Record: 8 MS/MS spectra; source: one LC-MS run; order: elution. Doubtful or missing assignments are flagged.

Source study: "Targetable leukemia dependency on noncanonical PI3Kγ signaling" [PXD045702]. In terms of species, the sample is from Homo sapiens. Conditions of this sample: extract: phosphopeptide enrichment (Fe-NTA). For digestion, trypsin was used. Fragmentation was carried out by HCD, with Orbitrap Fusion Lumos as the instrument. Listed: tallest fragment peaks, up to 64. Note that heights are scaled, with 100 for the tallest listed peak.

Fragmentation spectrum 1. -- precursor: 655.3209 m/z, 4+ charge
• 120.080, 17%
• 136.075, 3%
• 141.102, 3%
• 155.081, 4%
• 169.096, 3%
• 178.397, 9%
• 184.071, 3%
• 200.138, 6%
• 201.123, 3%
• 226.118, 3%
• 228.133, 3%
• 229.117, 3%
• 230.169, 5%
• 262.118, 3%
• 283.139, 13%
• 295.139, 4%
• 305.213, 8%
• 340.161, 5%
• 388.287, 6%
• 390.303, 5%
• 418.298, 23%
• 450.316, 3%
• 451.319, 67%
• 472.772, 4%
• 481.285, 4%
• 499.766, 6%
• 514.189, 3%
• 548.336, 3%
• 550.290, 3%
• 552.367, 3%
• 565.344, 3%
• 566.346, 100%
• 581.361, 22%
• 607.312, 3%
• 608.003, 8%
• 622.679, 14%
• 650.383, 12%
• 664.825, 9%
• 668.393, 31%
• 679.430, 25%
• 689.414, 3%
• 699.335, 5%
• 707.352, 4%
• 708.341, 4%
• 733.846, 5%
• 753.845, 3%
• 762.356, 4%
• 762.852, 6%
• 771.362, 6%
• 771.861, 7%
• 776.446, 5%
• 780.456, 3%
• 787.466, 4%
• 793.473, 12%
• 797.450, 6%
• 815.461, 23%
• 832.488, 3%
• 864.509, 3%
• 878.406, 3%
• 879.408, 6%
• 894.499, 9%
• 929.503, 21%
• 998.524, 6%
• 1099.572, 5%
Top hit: [+304.2071]-IYSFNS[+79.9663]TNDSSGPANLDK[+304.2071]
Conf.: highly likely
Mods: a TMTpro tag on the N-terminus, phosphorylation on S6 and a TMTpro tag on K18
Elemental formula: C98[13C]14H175N24[15N]4O41P
Precursor mass error: -0.5 ppm
Protein's organism: Homo sapiens
Peak labels: 566.35 (y(2)) | 451.32 (y(1)) | 668.39 (b(3)) | 679.43 (y(3)) | 418.30 (b(1)) | 815.46 (b(4)) | 581.36 (b(2)) | 929.50 (b(5)) | 120.08 (imm(F)) | 283.14 (int. PAN) | 650.38 (b(3)-H2O) | 793.47 (y(4)) | 305.21 (cleaved tag) | 998.52 (b(6)-H3PO4) | 200.14 (int. NL-CO) | 797.45 (b(4)-H2O) | 776.45 (y(4)-NH3) | 340.16 (int. GPAN) | 1099.57 (b(7)-H3PO4) | 390.30 (a(1)) | 472.77 (y(6)-NH3^2) | 787.47 (a(4)) | 481.29 (y(6)^2) | 155.08 (int. GP) | 548.34 (y(2)-H2O) | 169.10 (int. PA) | 229.12 (int. LD) | 141.10 (int. PA-CO) | 228.13 (int. NL) | 864.51 (y(5)) | 226.12 (int. GPA) | 262.12 (int. FN) | 201.12 (int. LD-CO) | 136.08 (imm(Y))

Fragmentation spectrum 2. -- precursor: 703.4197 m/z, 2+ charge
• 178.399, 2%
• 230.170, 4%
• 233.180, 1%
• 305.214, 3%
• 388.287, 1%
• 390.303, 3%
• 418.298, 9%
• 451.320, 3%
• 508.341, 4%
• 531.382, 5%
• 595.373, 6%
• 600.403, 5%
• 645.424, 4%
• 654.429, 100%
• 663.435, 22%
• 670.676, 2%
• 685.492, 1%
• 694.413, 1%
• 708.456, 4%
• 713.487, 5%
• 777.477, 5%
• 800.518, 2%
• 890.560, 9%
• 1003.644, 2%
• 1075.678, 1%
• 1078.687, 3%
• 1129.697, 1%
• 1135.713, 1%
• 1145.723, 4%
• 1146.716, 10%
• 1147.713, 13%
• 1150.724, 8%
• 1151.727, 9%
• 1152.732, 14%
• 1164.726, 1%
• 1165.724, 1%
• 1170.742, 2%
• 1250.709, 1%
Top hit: [+304.2071]-LLS[+79.9663]ISGK[+304.2071]
Conf.: more likely than not
Also possible: [+304.2071]-LLS[+79.9663]LSGK[+304.2071] (less likely)
Peak labels for the first candidate: 654.43 (precursor-H3PO4^2) | 418.30 (b(1)) | 890.56 (y(6)-H3PO4) | 595.37 (y(3)) | 600.40 (b(3)-H3PO4) | 777.48 (y(5)-H3PO4) | 713.49 (b(4)-H3PO4) | 531.38 (b(2)) | 708.46 (y(4)) | 508.34 (y(2)) | 451.32 (y(1)) | 305.21 (cleaved tag) | 390.30 (a(1)) | 800.52 (b(5)-H3PO4) | 694.41 (precursor-H2O^2)

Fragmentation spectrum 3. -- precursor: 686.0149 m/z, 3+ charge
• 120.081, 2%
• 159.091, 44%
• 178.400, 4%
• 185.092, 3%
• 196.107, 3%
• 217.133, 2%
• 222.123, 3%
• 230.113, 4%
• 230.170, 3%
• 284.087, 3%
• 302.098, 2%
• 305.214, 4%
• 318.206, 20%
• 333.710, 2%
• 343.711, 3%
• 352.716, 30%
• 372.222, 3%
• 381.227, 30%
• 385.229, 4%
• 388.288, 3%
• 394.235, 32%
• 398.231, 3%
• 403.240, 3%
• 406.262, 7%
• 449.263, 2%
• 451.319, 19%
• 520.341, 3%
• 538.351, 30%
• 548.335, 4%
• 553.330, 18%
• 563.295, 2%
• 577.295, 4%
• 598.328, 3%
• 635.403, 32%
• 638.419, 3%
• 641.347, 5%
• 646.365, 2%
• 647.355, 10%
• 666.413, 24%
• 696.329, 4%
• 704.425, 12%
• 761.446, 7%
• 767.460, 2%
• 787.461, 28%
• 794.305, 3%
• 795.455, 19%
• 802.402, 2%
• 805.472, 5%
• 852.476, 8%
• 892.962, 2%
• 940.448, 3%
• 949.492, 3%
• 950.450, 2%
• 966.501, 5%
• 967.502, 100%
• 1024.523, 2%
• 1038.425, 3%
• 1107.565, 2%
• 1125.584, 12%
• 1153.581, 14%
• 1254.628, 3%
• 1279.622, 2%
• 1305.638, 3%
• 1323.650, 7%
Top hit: [+304.2071]-TFLEGDWTS[+79.9663]PSK[+304.2071]
Conf.: almost certain
Mods: a TMTpro tag on the N-terminus, phosphorylation on S9 and a TMTpro tag on K12
Elemental formula: C78[13C]14H141N16[15N]4O30P
Precursor mass error: +0.9 ppm
Protein's organism: Homo sapiens
Peak labels: 967.50 (b(6)) | 159.09 (imm(W)) | 635.40 (y(3)) | 352.72 (y(4)-H3PO4^2) | 538.35 (y(2)) | 666.41 (b(3)) | 318.21 (y(3)^2) | 451.32 (y(1)) | 795.46 (b(4)) | 553.33 (b(2)) | 1153.58 (b(7)) | 1125.58 (a(7)) | 704.43 (y(4)-H3PO4) | 852.48 (b(5)) | 406.26 (b(1)) | 1323.65 (b(9)-H3PO4) | 805.47 (y(5)-H3PO4) | 305.21 (cleaved tag) | 949.49 (b(6)-H2O) | 520.34 (y(2)-H2O) | 185.09 (int. PS) | 284.09 (int. EGD-H2O) | 638.42 (a(3)) | 403.24 (y(5)-H3PO4^2) | 1254.63 (b(8)) | 302.10 (int. EGD) | 120.08 (imm(F)) | 802.40 (y(4)) | 767.46 (a(4))

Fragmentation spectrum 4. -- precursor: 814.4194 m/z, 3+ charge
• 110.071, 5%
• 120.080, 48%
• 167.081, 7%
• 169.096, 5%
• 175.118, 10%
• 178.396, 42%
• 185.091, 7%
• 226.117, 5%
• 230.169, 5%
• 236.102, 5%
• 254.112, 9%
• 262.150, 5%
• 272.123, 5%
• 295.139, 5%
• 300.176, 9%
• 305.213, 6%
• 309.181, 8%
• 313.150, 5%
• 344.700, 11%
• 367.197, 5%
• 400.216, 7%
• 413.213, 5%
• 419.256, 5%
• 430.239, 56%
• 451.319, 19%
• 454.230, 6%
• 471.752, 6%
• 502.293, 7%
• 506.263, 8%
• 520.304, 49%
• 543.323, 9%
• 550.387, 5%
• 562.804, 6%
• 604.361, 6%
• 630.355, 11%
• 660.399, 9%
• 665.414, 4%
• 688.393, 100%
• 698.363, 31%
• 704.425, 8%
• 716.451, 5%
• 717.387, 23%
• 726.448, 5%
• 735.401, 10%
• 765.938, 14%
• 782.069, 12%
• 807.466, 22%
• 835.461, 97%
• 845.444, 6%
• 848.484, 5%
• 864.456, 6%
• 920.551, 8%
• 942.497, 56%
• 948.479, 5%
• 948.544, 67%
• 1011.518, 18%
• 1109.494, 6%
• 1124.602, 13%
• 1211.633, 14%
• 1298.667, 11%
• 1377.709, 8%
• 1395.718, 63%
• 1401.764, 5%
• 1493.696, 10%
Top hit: [+304.2071]-GGTPAFLPSSLS[+79.9663]PQSSLPASR
Conf.: almost certain
Mods: a TMTpro tag on the N-terminus and phosphorylation on S12
Elemental formula: C98[13C]7H171N26[15N]2O36P
Precursor mass error: +1.6 ppm
Protein's organism: Homo sapiens
Peak labels: 688.39 (b(5)) | 835.46 (b(6)) | 948.54 (b(7)) | 1395.72 (y(14)-H3PO4) | 430.24 (y(4)) | 942.50 (y(9)) | 520.30 (b(3)) | 120.08 (imm(F)) | 698.36 (y(14)-H3PO4^2) | 717.39 (y(7)) | 807.47 (a(6)) | 1011.52 (y(10)-H3PO4) | 1211.63 (y(12)-H3PO4) | 1124.60 (y(11)-H3PO4) | 630.36 (y(6)) | 1298.67 (y(13)-H3PO4) | 175.12 (y(1)) | 1493.70 (y(14)) | 543.32 (y(5)) | 254.11 (int. PSS-H2O) | 660.40 (a(5)) | 920.55 (a(7)) | 506.26 (y(10)-H3PO4^2) | 185.09 (int. PS) | 502.29 (b(3)-H2O) | 167.08 (int. PS-H2O) | 845.44 (y(8)) | 471.75 (y(9)^2) | 1109.49 (y(10)) | 305.21 (cleaved tag) | 562.80 (y(11)-H3PO4^2) | 419.26 (b(2)) | 413.21 (y(4)-NH3) | 1401.76 (b(12)-H3PO4) | 272.12 (int. PSS) | 226.12 (int. PQ) | 313.15 (int. PQS) | 262.15 (y(2)) | 169.10 (int. PA) | 295.14 (int. PQS-H2O)

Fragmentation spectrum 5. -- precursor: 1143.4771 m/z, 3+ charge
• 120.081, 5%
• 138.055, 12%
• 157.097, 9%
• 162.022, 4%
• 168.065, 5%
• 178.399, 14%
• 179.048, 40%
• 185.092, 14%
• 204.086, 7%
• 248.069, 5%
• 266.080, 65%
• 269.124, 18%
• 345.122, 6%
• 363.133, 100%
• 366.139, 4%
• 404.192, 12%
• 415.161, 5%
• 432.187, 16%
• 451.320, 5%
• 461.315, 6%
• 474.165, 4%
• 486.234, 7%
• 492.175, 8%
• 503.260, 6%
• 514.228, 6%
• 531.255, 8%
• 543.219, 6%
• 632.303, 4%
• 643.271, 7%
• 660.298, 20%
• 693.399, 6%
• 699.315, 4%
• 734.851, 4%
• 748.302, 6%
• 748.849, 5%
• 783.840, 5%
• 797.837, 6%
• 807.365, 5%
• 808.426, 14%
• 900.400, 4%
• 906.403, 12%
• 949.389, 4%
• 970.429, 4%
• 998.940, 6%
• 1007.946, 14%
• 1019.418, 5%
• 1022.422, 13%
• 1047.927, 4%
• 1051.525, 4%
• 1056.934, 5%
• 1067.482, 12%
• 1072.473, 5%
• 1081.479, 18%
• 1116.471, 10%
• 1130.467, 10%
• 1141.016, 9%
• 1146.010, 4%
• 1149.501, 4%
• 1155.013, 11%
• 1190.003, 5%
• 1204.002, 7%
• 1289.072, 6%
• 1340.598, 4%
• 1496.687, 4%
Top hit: [+304.2071]-RYS[+79.9663]DGWC[+57.0215]EGVSSEGTGFFPGNYVEPSC[+57.0215]
Conf.: almost certain
Mods: a TMTpro tag on the N-terminus, phosphorylation on S3, carbamidomethylation on C7 and carbamidomethylation on C27
Elemental formula: C140[13C]7H208N35[15N]2O52PS2
Precursor mass error: -0.8 ppm
Protein's organism: Homo sapiens
Peak labels: 363.13 (y(3)) | 266.08 (y(2)) | 179.05 (y(1)) | 660.30 (int. PGNYVE) | 1081.48 (b(17)-H3PO4^2) | 269.12 (int. PGN) | 432.19 (int. PGNY) | 808.43 (b(4)-H3PO4) | 1007.95 (b(16)-H3PO4^2) | 185.09 (int. PS) | 1022.42 (y(9)) | 906.40 (b(4)) | 1155.01 (b(18)-H3PO4^2) | 1130.47 (b(17)^2) | 157.10 (int. GV) | 531.26 (int. PGNYV) | 492.18 (y(4)) | 1204.00 (b(18)^2) | 693.40 (b(3)-H3PO4) | 461.32 (b(1)) | 797.84 (b(10)^2) | 748.30 (b(9)^2) | 345.12 (y(3)-H2O) | 1289.07 (b(21)-H3PO4^2) | 248.07 (y(2)-H2O) | 1019.42 (b(15)-H2O^2) | 1056.93 (b(16)^2) | 120.08 (imm(F)) | 748.85 (b(10)-H3PO4^2) | 900.40 (b(13)-H3PO4^2) | 1340.60 (b(8)-H3PO4) | 699.32 (b(9)-H3PO4^2) | 949.39 (b(13)^2) | 1047.93 (b(16)-H2O^2) | 1051.53 (b(6)-H3PO4) | 1149.50 (b(6)) | 474.17 (y(4)-H2O) | 1496.69 (b(10)-H3PO4)

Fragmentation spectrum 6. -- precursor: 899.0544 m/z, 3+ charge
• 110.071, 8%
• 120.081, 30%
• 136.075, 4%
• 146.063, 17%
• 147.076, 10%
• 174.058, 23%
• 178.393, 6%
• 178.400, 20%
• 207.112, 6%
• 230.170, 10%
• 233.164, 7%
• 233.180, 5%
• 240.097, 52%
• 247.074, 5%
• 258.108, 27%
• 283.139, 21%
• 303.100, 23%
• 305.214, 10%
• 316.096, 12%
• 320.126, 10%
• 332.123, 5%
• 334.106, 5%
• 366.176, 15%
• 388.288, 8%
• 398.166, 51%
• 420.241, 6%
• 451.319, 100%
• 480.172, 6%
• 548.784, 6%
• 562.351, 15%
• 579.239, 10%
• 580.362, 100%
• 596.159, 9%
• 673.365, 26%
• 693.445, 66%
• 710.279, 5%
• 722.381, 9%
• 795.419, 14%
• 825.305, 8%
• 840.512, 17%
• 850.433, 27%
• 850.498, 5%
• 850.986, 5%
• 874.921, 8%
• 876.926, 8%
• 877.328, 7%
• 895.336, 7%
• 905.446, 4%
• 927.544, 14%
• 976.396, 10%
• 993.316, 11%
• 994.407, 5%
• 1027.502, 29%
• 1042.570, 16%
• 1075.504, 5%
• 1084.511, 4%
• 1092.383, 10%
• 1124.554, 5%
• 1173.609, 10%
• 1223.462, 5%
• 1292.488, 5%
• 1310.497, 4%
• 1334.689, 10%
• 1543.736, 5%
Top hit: [+42.0106]-MEQPGQDPTS[+79.9663]DDVMDSFLEK[+304.2071]
Conf.: about even
Also possible: [+42.0106]-MEQPGQDPT[+79.9663]SDDVMDSFLEK[+304.2071] (less likely)
Protein's organism: Homo sapiens
Peak labels for the first candidate: 580.36 (y(2)) | 451.32 (y(1)) | 693.45 (y(3)) | 240.10 (int. EQ-H2O) | 398.17 (int. PGQD) | 120.08 (imm(F)) | 258.11 (int. EQ) | 174.06 (b(1)) | 303.10 (b(2)) | 283.14 (int. QPG) | 840.51 (y(4)) | 146.06 (a(1)) | 1042.57 (y(6)) | 562.35 (y(2)-H2O) | 927.54 (y(5)) | 316.10 (int. MDS-H2O) | 305.21 (cleaved tag) | 1173.61 (y(7)) | 596.16 (int. PTS[+79.9663]DD) | 247.07 (int. MD) | 334.11 (int. MDS)

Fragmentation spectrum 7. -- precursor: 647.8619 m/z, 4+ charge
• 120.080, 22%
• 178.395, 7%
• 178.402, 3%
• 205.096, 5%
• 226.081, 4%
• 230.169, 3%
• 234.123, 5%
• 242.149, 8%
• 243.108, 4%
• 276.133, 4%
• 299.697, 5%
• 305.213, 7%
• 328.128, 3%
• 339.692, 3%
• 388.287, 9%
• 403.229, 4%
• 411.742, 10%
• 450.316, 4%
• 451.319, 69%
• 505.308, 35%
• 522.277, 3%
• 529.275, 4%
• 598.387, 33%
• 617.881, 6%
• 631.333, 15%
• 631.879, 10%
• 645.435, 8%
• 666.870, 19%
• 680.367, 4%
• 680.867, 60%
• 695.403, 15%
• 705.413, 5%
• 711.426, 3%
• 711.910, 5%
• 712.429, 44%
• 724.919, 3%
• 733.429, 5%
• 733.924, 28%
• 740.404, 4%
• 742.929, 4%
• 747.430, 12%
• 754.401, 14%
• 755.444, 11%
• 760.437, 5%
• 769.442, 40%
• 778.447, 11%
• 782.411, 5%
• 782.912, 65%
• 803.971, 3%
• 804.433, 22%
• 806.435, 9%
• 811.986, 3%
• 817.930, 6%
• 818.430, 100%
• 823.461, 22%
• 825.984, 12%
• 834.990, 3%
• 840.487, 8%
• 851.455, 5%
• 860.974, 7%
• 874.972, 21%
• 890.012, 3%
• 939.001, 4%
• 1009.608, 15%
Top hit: [+304.2071]-ALRPPTS[+79.9663]PGVFGALQNFK[+304.2071]
Conf.: highly likely
Also possible: [+304.2071]-ALRPPT[+79.9663]SPGVFGALQNFK[+304.2071] (less likely)
Mods: a TMTpro tag on the N-terminus, phosphorylation on S7 and a TMTpro tag on K18
Elemental formula: C104[13C]14H189N26[15N]4O32P
Precursor mass error: +0.5 ppm
Protein's organism: Homo sapiens
Peak labels for the first candidate: 818.43 (b(13)^2) | 451.32 (y(1)) | 782.91 (b(12)^2) | 680.87 (b(10)^2) | 712.43 (y(3)) | 769.44 (b(13)-H3PO4^2) | 505.31 (b(7)-H3PO4^2) | 598.39 (y(2)) | 733.92 (b(12)-H3PO4^2) | 823.46 (y(4)-NH3) | 120.08 (imm(F)) | 874.97 (b(14)^2) | 631.33 (b(9)^2) | 1009.61 (b(7)-H3PO4) | 695.40 (y(3)-NH3) | 754.40 (b(11)^2) | 825.98 (b(14)-H3PO4^2) | 631.88 (b(10)-H3PO4^2) | 840.49 (y(4)) | 242.15 (int. LQ) | 645.44 (b(3)) | 305.21 (cleaved tag) | 299.70 (y(2)^2) | 705.41 (b(11)-H3PO4^2) | 205.10 (int. FG) | 243.11 (int. QN) | 939.00 (b(15)^2) | 276.13 (int. FGA) | 529.28 (int. PGVFGA) | 890.01 (b(15)-H3PO4^2)

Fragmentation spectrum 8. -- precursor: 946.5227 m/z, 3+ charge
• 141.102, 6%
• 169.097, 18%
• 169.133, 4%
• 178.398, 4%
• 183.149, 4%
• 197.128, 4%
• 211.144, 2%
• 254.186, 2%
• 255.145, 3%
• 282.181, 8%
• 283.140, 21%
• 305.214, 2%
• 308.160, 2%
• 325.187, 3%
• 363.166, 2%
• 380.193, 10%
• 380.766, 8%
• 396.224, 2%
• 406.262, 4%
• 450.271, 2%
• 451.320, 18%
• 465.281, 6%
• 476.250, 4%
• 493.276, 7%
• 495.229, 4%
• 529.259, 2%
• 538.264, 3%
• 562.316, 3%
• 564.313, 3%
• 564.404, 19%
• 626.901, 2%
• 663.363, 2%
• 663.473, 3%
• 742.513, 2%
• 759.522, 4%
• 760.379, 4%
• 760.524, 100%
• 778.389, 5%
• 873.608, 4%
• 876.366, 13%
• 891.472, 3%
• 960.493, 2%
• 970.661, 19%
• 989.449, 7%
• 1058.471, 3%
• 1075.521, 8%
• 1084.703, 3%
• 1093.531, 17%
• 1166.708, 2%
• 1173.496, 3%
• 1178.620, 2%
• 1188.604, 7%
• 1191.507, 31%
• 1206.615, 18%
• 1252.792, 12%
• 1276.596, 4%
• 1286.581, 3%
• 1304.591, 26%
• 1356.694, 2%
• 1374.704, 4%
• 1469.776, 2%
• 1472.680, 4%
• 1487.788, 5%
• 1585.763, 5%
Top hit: [+304.2071]-TSS[+79.9663]TDLSDIPALPANPIPVIK[+304.2071]
Conf.: about even
Also possible: [+304.2071]-TS[+79.9663]STDLSDIPALPANPIPVIK[+304.2071] (about even); [+304.2071]-TSST[+79.9663]DLSDIPALPANPIPVIK[+304.2071] (less likely)
Protein's organism: Homo sapiens
Peak labels for the first candidate: 760.52 (y(4)) | 1191.51 (b(8)) | 1304.59 (b(9)) | 283.14 (int. PAN) | 564.40 (y(2)) | 970.66 (y(6)) | 451.32 (y(1)) | 169.10 (int. PA) | 1206.62 (b(9)-H3PO4) | 1093.53 (b(8)-H3PO4) | 876.37 (b(5)) | 1252.79 (y(9)) | 380.19 (int. PANP) | 380.77 (y(4)^2) | 282.18 (int. IPA) | 493.28 (int. PANPI) | 989.45 (b(6)) | 141.10 (int. PA-CO) | 1487.79 (b(12)-H3PO4) | 1585.76 (b(12)) | 778.39 (b(5)-H3PO4) | 197.13 (int. PV) | 1472.68 (b(11)) | 183.15 (int. IP-CO) | 169.13 (int. PV-CO) | 1374.70 (b(11)-H3PO4) | 1276.60 (a(9)) | 406.26 (b(1)) | 873.61 (y(5)) | 663.47 (y(3)) | 1173.50 (b(8)-H2O) | 891.47 (b(6)-H3PO4) | 325.19 (int. NPI) | 1286.58 (b(9)-H2O) | 1058.47 (b(7)-H2O) | 562.32 (b(3)-H3PO4) | 564.31 (int. PALPAN) | 1084.70 (y(7)) | 211.14 (int. IP) | 663.36 (b(4)-H3PO4) | 396.22 (int. LPAN) | 626.90 (y(9)^2) | 450.27 (int. PALPA) | 305.21 (cleaved tag) | 742.51 (y(4)-H2O)